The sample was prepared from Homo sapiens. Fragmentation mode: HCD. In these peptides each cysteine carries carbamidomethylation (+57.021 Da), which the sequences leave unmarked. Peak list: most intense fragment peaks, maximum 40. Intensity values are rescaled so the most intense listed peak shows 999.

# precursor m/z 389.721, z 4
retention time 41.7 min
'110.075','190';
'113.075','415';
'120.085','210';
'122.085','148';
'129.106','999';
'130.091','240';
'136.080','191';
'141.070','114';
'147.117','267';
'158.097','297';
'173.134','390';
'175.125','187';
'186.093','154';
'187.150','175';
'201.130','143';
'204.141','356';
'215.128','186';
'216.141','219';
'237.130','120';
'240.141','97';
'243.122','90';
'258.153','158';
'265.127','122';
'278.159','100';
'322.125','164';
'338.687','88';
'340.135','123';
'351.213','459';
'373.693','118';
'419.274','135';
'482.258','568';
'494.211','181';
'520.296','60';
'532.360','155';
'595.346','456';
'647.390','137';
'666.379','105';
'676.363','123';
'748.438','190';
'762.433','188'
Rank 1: LHFHLKNAIMFGK
Reliability: 60%
Competing matches: none of these 40%
Labelled peaks: -